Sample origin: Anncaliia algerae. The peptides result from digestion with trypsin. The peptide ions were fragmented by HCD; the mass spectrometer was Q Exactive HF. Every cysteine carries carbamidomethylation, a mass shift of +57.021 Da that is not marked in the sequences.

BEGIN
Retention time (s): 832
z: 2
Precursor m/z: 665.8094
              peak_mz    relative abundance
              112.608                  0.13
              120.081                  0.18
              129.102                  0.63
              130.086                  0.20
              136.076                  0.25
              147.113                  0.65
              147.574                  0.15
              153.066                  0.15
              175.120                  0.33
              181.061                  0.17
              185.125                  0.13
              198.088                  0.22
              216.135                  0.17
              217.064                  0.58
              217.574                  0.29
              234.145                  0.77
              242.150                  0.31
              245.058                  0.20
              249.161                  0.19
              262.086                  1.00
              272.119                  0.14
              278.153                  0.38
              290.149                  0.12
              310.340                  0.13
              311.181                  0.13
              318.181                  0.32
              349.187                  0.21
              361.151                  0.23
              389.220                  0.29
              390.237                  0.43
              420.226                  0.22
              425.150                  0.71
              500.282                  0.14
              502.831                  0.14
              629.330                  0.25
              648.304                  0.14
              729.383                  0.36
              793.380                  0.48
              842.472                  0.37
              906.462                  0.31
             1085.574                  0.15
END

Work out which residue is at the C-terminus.
K = lysine.

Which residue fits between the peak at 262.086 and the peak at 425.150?
The distance between the peaks is 163.064, which fits the residue mass of tyrosine (Y), 163.063.

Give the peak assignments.
147.113 = y1; 234.145 = y2; 390.237 = y4; 793.380 = y7; 906.462 = y8; 262.086 = b2; 425.150 = b3; 129.102 = y1-H2O; 130.086 = y1-NH3; 216.135 = y2-H2O; 500.282 = y5-H2O; 629.330 = y6-NH3; 842.472 = y8-CH4SO; 198.088 = b2-CH4SO; 245.058 = b2-NH3; 361.151 = b3-CH4SO; 136.076 = Imm-Y

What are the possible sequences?
M(ox)NYLM(ox)QQGVSK [very strong]

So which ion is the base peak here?
Peak at m/z 262.086, assigned b2: the first 2 residues (MN), charge 1+.